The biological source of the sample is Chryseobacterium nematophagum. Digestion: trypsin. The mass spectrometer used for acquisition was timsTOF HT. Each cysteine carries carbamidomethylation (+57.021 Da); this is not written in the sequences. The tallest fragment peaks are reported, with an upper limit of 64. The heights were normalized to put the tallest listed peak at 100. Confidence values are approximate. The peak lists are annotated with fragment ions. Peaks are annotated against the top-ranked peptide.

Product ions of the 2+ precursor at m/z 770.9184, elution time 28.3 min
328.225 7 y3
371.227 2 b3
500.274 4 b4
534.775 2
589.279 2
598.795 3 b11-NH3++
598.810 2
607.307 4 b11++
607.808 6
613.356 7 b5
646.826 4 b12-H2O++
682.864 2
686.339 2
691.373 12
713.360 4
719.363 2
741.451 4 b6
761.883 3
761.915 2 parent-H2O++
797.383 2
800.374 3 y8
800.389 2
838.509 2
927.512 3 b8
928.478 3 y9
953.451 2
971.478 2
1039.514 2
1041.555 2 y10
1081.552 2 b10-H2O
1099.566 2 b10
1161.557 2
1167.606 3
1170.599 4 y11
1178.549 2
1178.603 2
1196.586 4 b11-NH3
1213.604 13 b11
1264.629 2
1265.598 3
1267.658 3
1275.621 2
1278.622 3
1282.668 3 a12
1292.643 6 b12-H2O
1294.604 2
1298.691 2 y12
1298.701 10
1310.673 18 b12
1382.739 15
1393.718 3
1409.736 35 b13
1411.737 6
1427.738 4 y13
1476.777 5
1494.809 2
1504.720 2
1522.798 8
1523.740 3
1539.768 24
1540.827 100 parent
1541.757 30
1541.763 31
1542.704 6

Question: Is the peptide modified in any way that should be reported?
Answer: No, none.

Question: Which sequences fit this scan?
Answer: IEKELKGEGDNPVL
Probability correct: 99%
Other contenders: none

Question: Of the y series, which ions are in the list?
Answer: y3, y8, y9, y10, y11, y12 and y13.

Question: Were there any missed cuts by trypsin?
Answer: The peptide has 2, after K3 and K6.